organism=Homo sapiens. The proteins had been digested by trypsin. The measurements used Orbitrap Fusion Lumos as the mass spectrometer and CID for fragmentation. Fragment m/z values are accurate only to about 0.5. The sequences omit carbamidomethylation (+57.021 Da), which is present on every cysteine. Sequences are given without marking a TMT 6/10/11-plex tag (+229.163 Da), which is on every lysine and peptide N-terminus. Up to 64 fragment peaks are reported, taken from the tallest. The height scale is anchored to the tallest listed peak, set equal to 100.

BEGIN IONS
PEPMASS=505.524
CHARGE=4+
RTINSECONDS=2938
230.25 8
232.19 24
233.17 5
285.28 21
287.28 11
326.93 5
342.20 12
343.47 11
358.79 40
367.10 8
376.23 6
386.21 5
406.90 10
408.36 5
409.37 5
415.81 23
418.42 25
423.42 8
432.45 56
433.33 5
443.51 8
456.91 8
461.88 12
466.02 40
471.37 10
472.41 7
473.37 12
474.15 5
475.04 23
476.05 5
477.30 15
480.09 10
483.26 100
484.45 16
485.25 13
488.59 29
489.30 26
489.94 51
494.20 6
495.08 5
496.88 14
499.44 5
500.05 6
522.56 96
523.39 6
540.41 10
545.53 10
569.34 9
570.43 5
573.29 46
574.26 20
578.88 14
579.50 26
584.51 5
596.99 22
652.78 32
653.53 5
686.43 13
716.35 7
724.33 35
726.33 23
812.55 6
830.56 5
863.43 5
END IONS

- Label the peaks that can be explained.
  232.19 y2, 573.29 y5, 287.28 y5^2+, 466.02 y6^2+, 522.56 y7^2+, 578.88 y8^2+, 652.78 y9^2+, 726.33 y10^2+, 367.10 b1, 569.34 b3, 285.28 b3^2+, 716.35 b4, 358.79 b4^2+, 863.43 b5, 432.45 b5^2+, 545.53 b7^2+, 724.33 b8^2+, 483.26 b8^3+, 596.99 b11^3+, 574.26 y5 M+1

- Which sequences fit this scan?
  - HSDM(+15.99)FLLKPEDGR - 99%

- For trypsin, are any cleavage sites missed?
  No, none.

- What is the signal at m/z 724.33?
  At m/z 724.33 the ion is b8^2+, which denotes the first 8 residues (HSDMFLLK), charge 2+.

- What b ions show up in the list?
  b1, b3, b4, b5, b7, b8 and b11.